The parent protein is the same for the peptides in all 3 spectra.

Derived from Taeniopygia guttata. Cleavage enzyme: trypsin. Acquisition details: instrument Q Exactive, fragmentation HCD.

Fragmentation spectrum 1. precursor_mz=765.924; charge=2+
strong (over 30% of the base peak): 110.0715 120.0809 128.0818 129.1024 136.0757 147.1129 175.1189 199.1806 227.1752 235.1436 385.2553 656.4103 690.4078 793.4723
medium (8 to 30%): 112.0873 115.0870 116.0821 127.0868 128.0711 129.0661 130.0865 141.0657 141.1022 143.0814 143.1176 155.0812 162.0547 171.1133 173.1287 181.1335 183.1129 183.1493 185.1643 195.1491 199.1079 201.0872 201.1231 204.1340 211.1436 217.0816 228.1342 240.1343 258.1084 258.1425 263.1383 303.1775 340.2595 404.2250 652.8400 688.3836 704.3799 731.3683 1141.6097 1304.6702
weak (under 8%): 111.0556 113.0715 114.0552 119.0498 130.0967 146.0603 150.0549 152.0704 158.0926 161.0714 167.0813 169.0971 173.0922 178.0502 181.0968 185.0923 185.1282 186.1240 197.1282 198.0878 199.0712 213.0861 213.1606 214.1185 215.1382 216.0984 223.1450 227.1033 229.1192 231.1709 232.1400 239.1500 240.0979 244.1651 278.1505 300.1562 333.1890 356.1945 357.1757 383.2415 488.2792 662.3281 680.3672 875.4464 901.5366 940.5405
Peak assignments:
* 175.1189 = y1 +R
* 232.1400 = y2 +G
* 333.1890 = y3 +T
* 656.4103 = y6 +PLL
* 793.4723 = y7 +H
* 940.5405 = y8 +F
* 1141.6097 = y10 +SN
* 1304.6702 = y11 +Y
* 652.8400 = y11++
* 227.1752 = b2 +LL
* 875.4464 = b7
* 158.0926 = y1-NH3
* 199.1806 = a2
* 110.0715 = H immonium
* 112.0873 = R-NH3 immonium
* 120.0809 = F immonium
* 136.0757 = Y immonium
Peptide call: LLYSNFHPLLTGR - firm, 99%

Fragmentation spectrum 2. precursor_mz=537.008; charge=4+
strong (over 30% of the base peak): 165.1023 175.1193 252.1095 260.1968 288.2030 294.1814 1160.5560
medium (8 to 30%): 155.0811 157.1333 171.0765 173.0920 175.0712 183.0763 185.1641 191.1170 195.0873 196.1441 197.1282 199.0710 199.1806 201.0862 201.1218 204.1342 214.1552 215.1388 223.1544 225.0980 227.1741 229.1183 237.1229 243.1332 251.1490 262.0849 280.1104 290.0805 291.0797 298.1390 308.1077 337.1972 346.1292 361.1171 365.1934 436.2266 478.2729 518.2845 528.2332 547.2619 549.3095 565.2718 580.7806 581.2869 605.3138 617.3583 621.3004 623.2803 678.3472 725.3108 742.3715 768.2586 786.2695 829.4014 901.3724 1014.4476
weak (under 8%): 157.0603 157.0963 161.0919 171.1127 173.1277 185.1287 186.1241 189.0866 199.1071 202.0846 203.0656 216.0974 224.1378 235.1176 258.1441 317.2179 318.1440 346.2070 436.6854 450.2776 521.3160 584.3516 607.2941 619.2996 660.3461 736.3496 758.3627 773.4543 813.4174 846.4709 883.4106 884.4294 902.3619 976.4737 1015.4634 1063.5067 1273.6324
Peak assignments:
* 260.1968 = y2 +IK
* 518.2845 = y4 +EE
* 605.3138 = y5 +S
* 742.3715 = y6 +H
* 829.4014 = y7 +S
* 976.4737 = y8 +F
* 1063.5067 = y9 +S
* 1160.5560 = y10 +P
* 580.7806 = y10++
* 1273.6324 = y11 +L
* 308.1077 = b2 +FC[Carbamidomethyl]
* 436.6854 = b8++
* 280.1104 = a2
* 581.2869 = y10++ M+1
Peptide call: FC[Carbamidomethyl]EALGGHLPSFSHSEEIK - firm, 99%

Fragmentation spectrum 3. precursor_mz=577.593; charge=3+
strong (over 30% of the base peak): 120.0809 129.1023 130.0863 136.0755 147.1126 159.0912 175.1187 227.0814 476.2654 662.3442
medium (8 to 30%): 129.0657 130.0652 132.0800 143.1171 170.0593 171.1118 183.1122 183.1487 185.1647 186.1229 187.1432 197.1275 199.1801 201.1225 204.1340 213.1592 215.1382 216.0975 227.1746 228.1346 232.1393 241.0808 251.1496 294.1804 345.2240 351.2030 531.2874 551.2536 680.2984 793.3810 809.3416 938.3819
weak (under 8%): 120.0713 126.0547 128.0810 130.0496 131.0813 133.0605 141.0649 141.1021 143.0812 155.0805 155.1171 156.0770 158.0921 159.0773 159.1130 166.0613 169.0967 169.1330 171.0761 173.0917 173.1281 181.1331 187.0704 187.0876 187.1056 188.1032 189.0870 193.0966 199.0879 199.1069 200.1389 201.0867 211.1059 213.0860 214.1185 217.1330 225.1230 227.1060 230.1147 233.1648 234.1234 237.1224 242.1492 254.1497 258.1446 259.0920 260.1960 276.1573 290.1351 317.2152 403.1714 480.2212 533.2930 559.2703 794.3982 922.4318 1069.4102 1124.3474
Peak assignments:
* 175.1187 = y1 +R
* 345.2240 = y3 +GL
* 476.2654 = y4 +M
* 662.3442 = y5 +W
* 793.3810 = y6 +M
* 922.4318 = y7 +E
* 251.1496 = b2 +LH
* 480.2212 = b4 +ND
* 551.2536 = b5 +A
* 680.2984 = b6 +E
* 809.3416 = b7 +E
* 938.3819 = b8 +E
* 158.0921 = y1-NH3
* 159.0912 = W immonium
Peptide call: LHNDAEEEMWMGLR - firm, 99%

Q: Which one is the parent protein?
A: Lymphocyte antigen 75 (LY75, A0A674HB33).